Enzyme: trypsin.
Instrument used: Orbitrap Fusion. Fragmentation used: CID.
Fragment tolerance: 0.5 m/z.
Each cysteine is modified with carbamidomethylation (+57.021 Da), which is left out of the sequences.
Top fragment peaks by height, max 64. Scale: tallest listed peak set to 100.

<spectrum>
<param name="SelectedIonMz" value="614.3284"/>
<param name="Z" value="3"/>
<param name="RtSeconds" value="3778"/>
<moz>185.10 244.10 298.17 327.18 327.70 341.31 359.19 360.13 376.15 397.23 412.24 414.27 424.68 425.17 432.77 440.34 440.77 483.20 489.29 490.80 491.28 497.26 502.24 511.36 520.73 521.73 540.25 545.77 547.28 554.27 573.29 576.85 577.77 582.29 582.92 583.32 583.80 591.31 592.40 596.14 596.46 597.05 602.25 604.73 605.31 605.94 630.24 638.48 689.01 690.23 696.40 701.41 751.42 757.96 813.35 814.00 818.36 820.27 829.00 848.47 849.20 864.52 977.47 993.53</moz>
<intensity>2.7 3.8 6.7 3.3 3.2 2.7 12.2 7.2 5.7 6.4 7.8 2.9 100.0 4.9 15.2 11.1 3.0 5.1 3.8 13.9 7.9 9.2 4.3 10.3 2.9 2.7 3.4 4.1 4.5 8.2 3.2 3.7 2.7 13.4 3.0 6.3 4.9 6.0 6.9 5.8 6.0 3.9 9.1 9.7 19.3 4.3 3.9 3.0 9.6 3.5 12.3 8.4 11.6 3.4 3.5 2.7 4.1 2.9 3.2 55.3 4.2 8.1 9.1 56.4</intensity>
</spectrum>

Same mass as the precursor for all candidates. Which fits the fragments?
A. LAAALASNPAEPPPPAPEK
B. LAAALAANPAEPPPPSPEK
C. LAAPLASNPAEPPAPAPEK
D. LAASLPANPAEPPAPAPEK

B: LAAALAANPAEPPPPSPEK.

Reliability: almost certain, 99%
Interpreted peaks: b2 at 185.10, b4 at 327.18, y6^2 at 327.70, b9^2 at 397.23, y8^2 at 424.68, b10^2 at 432.77, b5 at 440.34, y9^2 at 489.29, b11^2 at 497.26, b6 at 511.36, y5-NH3 at 540.25, b12^2 at 545.77, y11^2 at 573.29, b7 at 582.29, b8 at 696.40, y14^2 at 701.41, y7 at 751.42, y15^2 at 757.96, y17^2 at 829.00, y8 at 848.47, b10 or y18^2 at 864.52, y9 at 977.47, b11 at 993.53